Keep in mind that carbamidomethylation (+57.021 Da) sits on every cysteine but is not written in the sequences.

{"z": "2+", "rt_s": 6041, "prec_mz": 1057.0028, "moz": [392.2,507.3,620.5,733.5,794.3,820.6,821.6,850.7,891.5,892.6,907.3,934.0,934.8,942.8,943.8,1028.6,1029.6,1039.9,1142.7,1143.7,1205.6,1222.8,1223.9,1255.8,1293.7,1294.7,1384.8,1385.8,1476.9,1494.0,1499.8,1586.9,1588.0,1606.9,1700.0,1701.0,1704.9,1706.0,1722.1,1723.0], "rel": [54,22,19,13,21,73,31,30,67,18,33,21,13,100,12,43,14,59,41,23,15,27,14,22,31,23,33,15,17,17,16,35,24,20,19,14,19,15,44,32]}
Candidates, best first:
- NDAILSDELNHASIIDGCR (99%)
Mods: only the fixed ones; Molecular formula: C86H141N27O33S; Share of listed intensity explained: 91%; Bonds covered: 15 of 18; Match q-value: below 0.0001; Source protein: Putative pyridoxal phosphate-dependent acyltransferase (SAV0550, P60121); Measured neutral mass: 2111.991 Da
Annotation: y(3) (392.2), y(4) (507.3), y(5) (620.5), y(6) (733.5), y(14)++ (794.3), y(7) (820.6), y(7) iso1 (821.6), y(15)++ (850.7), y(8) (891.5), y(8) iso1 (892.6), y(16)++ (907.3), y(17)++ (942.8), y(9) (1028.6), y(9) iso1 (1029.6), y(10) (1142.7), y(10) iso1 (1143.7), b(11)-NH3 (1205.6), b(11) (1222.8), b(11) iso1 (1223.9), y(11) (1255.8), b(12) (1293.7), b(12) iso1 (1294.7), y(12) (1384.8), y(12) iso1 (1385.8), b(14)-NH3 (1476.9), b(14) (1494.0), y(13) (1499.8), y(14) (1586.9), y(14) iso1 (1588.0), b(15) (1606.9), y(15) (1700.0), y(15) iso1 (1701.0), b(16)-NH3 (1704.9), b(16)-NH3 iso1 (1706.0), b(16) (1722.1), b(16) iso1 (1723.0)

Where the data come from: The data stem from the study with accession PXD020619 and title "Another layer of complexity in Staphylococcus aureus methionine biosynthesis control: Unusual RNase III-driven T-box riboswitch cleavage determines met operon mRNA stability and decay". Sample organism: Staphylococcus aureus subsp. aureus str. Newman. For digestion, trypsin was used. Fragmented using CID. Expect fragment mass errors of up to 0.5 m/z.